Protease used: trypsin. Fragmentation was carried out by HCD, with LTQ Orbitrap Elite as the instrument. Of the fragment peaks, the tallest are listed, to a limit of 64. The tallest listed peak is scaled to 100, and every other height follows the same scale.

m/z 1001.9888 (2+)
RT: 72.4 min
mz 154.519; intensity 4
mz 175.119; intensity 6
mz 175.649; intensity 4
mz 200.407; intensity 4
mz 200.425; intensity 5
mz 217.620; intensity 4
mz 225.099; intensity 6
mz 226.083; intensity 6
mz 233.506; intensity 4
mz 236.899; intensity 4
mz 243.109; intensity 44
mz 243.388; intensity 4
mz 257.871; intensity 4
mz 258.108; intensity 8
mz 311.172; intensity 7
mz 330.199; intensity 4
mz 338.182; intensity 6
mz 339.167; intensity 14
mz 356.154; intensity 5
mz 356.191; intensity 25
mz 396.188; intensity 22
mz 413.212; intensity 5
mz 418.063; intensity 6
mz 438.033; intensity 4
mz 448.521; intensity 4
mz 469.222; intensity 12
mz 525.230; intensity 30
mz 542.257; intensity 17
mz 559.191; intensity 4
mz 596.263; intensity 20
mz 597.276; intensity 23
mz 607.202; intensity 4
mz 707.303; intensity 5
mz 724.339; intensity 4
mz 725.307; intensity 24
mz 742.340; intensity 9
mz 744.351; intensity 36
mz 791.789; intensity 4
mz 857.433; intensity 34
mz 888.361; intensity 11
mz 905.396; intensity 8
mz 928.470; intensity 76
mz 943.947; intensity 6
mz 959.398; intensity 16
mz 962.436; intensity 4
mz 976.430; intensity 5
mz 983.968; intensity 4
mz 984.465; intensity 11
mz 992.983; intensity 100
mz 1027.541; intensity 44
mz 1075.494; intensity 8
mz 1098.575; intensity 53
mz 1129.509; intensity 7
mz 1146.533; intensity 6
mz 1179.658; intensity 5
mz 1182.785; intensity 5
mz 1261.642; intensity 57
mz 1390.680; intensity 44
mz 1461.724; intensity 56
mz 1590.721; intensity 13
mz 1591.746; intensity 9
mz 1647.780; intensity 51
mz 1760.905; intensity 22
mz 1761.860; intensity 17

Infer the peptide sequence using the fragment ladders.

A precursor at m/z 1001.9888 with charge 2+ means a neutral mass of 2001.963 Da.

y series, read from the C-terminus, starting from water plus a proton (19.018):
y1 175.119: +156.101 = R
y3 469.222: +294.103 = a gap consistent with F + M(+15.99), or M + Y
y4 597.276: +128.054 = Q
y5 744.351: +147.075 = F
y6 857.433: +113.082 = L/I
y7 928.470: +71.037 = A
y8 1027.541: +99.071 = V
y9 1098.575: +71.034 = A
y10 1261.642: +163.067 = Y
y11 1390.680: +129.038 = E
y12 1461.724: +71.044 = A
y14 1647.780: +186.056 = a gap consistent with A + D, or E + G
MH+ - last y ion: 355.19 = a gap that this step does not resolve

b ladder, read from the N-terminal end, beginning with a proton (1.007):
b2 243.109: +242.102 = a gap consistent with N + Q
b3 356.191: +113.082 = L/I
b4 413.212: +57.021 = G
b5 542.257: +129.045 = E
b7 742.340: +200.083 = a gap consistent with A + E
b8 905.396: +163.056 = Y
b9 976.430: +71.034 = A
b10 1075.494: +99.064 = V
b11 1146.533: +71.039 = A

What the steps support is <gap 242.102>LGEAEYAVALFQ<gap 294.103>R; they leave the rest open. Each L may be isoleucine.

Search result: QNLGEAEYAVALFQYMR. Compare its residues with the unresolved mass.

The gap of 242.102 is QN, calculated 242.102.
The gap of 294.103 is YM, calculated 294.104.
Calculated mass 2001.962 Da; observed 2001.963 Da.

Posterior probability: 99%
Labelled peaks: 992.98 [parent-H2O++] | 928.47 [y7] | 1261.64 [y10] | 1461.72 [y12] | 1098.58 [y9] | 1647.78 [y14] | 243.11 [b2] | 1390.68 [y11] | 1027.54 [y8] | 744.35 [y5] | 857.43 [y6] | 525.23 [b5-NH3] | 356.19 [b3] | 725.31 [b7-NH3] | 597.28 [y4] | 396.19 [b4-NH3] | 596.26 [b6-NH3] | 542.26 [b5] | 959.40 [b9-NH3] | 339.17 [b3-NH3] | 469.22 [y3] | 888.36 [b8-NH3] | 742.34 [b7] | 905.40 [b8] | 258.11 [int(GEA)] | 1075.49 [b10] | 1129.51 [b11-NH3] | 338.18 [b3-H2O] | 1146.53 [b11] | 226.08 [b2-NH3] | 225.10 [b2-H2O] | 175.12 [y1] | 413.21 [b4] | 976.43 [b9] | 724.34 [b7-H2O]